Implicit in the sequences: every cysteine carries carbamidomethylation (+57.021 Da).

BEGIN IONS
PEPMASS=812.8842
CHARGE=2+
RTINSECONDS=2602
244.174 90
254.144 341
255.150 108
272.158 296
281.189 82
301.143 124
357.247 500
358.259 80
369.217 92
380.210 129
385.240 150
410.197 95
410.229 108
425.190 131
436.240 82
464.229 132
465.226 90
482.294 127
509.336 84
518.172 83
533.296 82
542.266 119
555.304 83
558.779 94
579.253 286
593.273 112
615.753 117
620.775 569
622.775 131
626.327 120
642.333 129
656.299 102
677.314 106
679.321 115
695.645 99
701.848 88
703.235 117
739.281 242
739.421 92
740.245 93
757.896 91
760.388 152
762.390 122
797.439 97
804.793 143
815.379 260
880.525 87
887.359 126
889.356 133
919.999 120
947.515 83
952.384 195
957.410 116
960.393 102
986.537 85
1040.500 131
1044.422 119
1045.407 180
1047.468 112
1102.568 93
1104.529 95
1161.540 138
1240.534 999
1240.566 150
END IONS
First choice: LSAIPVSAFCN(deam)SETK, probability 98%
Modified residues: deamidation on N11; Theoretical neutral mass: 1623.7814 Da; Mass error: -17.0 ppm; Matched intensity: 34%; Backbone bonds with an ion: 9 of 14; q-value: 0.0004; Order not shown by the fragments: L1-A3, S12-K15
Identified fragments: 464.23: y4 | 579.25: y5 | 739.28: y6 | 957.41: y8 | 1044.42: y9 | 1240.57: y11 | 620.78: y11^2+ | 677.31: y12^2+ | 272.16: b3 | 385.24: b4 | 482.29: b5 | 739.42: b8 | 1161.54: b11 | 254.14: b3-H2O | 357.25: a4

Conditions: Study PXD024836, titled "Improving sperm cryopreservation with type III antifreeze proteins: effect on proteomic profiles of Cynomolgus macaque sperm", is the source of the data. The sample: organism: Macaca fascicularis; material: sperm. The enzyme used for digestion was trypsin. These spectra were measured on timsTOF Pro.